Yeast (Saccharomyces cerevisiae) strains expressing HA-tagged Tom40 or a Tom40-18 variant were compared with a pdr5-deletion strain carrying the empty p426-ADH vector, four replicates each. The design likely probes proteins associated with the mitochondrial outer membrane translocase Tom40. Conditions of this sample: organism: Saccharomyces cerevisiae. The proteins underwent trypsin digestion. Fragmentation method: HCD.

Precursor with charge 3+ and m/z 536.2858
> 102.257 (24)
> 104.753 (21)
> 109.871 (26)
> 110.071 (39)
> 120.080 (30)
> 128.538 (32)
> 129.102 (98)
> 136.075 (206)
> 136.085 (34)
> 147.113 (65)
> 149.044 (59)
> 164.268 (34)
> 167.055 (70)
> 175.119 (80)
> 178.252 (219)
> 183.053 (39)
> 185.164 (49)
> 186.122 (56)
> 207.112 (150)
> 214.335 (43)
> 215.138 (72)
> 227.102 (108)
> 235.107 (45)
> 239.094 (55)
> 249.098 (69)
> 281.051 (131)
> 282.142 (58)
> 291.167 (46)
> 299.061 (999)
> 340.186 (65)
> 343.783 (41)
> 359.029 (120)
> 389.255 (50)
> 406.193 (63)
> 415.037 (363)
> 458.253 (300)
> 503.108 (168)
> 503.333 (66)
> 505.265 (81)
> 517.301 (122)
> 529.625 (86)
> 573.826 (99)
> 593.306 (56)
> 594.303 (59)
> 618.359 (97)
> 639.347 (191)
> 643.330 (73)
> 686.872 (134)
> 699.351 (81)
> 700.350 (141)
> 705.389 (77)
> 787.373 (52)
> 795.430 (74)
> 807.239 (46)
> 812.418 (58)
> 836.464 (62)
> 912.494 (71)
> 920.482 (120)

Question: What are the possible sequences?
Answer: YAPELLNTSDSLKR
Confidence: 99%

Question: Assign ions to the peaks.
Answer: 136.075 immonium Y | 175.119 y1+ | 207.112 a2+ | 235.107 b2+ | 458.253 y12+++ | 503.333 y4+ | 573.826 y10++ | 618.359 y5+ | 686.872 y12++ | 705.389 y6+ | 920.482 y8+